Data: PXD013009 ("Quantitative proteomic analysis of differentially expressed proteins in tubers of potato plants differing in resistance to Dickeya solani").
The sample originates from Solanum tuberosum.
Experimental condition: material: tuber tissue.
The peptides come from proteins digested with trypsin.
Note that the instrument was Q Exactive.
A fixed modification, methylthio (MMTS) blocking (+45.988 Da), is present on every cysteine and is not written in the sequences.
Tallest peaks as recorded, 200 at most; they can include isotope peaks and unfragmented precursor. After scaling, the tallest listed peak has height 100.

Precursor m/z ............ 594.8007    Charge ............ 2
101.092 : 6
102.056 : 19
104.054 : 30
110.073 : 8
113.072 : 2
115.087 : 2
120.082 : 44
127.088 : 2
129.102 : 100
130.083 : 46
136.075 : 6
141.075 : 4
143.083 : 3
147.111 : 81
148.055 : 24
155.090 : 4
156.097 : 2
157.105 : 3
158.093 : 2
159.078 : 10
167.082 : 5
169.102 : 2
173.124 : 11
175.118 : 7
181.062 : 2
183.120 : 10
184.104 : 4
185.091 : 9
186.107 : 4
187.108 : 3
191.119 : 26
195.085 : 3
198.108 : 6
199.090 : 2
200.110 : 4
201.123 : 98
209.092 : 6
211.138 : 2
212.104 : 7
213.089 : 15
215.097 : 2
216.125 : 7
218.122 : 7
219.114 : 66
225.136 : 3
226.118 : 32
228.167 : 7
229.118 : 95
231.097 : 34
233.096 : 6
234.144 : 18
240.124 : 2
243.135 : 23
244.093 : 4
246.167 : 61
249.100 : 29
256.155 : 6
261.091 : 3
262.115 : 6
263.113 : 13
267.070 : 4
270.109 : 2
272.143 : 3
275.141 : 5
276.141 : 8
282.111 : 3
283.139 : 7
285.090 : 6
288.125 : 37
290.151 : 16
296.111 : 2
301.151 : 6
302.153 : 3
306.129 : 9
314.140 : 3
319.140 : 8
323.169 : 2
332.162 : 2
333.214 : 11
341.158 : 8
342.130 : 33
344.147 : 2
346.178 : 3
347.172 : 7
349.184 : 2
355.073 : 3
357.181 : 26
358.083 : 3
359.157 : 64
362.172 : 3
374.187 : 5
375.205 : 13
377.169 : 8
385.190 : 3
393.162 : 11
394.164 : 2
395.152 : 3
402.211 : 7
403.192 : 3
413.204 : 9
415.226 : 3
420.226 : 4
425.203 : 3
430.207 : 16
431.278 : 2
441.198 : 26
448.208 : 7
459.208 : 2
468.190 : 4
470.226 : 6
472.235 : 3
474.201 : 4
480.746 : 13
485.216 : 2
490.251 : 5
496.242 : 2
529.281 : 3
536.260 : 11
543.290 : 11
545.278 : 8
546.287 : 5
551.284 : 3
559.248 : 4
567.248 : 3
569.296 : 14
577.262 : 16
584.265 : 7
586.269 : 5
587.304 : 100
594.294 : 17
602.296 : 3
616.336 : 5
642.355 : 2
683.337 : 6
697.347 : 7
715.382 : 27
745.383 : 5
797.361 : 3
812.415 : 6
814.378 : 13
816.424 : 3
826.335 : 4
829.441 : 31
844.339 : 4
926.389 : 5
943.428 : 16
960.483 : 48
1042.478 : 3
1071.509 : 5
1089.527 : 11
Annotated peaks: immonium E at 102.056; immonium M at 104.054; y1-H2O at 129.102; y1 at 147.111; a2 at 201.123; b2 at 229.118; a3 at 332.162; PDE internal at 342.130; DEV internal at 344.147; MNK internal at 374.187; y7++ at 415.226; PDEV internal at 441.198; KPDE internal at 470.226; y4-H2O at 472.235; b4 at 474.201; y8++ at 480.746; y4 at 490.251; y9-H2O++ at 536.260; y5-H2O at 569.296; y5 at 587.304; b5 at 602.296; y7-NH3 at 812.415; b7 at 814.378; y7 at 829.441; b8-NH3 at 926.389; b8 at 943.428; y8 at 960.483; b9 at 1042.478; y9-H2O at 1071.509; y9 at 1089.527
Interpretation: VEMNKPDEVK
Certainty: 99%
Chemical formula: C50H85N13O18S; Precursor error: +1.0 ppm; Intensity explained: 41%; Cleavages seen: 9 of 9; From protein: Glycine cleavage system H protein (KY290_014149, A0ABQ7VP19)